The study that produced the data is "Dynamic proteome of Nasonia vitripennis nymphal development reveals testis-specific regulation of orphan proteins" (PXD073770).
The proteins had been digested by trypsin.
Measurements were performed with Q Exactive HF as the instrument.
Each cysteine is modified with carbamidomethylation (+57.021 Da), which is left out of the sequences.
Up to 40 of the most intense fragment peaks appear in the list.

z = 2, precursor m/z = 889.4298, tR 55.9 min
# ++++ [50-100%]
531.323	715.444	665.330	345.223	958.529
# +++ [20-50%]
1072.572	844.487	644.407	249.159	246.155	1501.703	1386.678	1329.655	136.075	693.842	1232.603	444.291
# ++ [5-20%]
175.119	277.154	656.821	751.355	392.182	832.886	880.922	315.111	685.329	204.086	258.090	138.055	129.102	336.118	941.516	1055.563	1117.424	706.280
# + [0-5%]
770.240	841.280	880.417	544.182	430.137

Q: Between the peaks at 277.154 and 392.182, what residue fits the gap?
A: Difference 115.028, in line with aspartate (D) (residue mass 115.027).

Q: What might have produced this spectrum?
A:
1. LYDGPCNNEAISVVAR, probability 99%

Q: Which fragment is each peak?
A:
136.075 Imm-Y
175.119 y1
246.155 y2
249.159 a2
258.090 internal PC
277.154 b2
315.111 internal GPC
336.118 internal YDG
345.223 y3
392.182 b3
430.137 internal DGPC
444.291 y4
531.323 y5
644.407 y6
656.821 y12-NH3++
665.330 y12++
685.329 y13-NH3++
693.842 y13++
706.280 b6
715.444 y7
751.355 y14++
832.886 y15++
844.487 y8
880.417 prec-H2O++
880.922 prec-NH3++
958.529 y9
1072.572 y10
1117.424 b10-NH3
1232.603 y11
1329.655 y12
1386.678 y13
1501.703 y14

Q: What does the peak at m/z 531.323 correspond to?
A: That peak, m/z 531.323, is y5: the last 5 residues (SVVAR), charge 1+.

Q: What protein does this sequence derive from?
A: Kazal-like domain-containing protein (A0A7M7QMC3), residues 906 to 921 (other genes whose proteins hold it: 2).

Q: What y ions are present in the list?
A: y1, y2, y3, y4, y5, y6, y7, y8, y9, y10, y11, y12, y13, y14 and y15.

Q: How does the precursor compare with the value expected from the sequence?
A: The mass error is -0.8 ppm, as the calculated m/z is 889.4305.